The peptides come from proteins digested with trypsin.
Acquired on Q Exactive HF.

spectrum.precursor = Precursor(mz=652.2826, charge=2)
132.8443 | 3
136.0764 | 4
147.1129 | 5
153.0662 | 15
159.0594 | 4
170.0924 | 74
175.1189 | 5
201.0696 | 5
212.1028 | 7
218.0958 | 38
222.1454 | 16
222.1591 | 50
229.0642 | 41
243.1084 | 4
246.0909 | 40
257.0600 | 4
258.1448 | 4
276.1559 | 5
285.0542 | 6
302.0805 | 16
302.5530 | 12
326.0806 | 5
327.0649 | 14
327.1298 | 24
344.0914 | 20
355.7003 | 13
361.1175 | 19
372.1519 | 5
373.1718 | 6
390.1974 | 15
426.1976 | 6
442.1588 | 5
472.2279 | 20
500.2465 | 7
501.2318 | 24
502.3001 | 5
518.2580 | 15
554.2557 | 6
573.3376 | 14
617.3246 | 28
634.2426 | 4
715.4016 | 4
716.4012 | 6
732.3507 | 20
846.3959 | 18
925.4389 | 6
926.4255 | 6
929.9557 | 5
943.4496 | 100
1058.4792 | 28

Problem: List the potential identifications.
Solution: NMDPNDVQNEK - 0.99

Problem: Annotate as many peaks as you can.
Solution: [(147.11, "y1 +K"), (276.16, "y2 +E"), (390.20, "y3 +N"), (518.26, "y4 +Q"), (617.32, "y5 +V"), (732.35, "y6 +D"), (846.40, "y7 +N"), (943.45, "y8 +P"), (472.23, "y8^2"), (1058.48, "y9 +D"), (246.09, "b2 +NM"), (361.12, "b3 +D"), (258.14, "y2-H2O"), (373.17, "y3-NH3"), (500.25, "y4-H2O"), (501.23, "y4-NH3"), (925.44, "y8-H2O"), (926.43, "y8-NH3"), (229.06, "b2-NH3"), (344.09, "b3-NH3"), (218.10, "a2"), (212.10, "int(PN)"), (243.11, "int(QN)"), (327.13, "int(DPN)"), (372.15, "int(QNE)"), (426.20, "int(PNDV)"), (442.16, "int(DPND)"), (554.26, "int(PNDVQ)")]

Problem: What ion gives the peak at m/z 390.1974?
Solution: What appears at m/z 390.1974 is y3, namely the last 3 residues (NEK), charge 1+.

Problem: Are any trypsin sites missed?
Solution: No missed cleavages.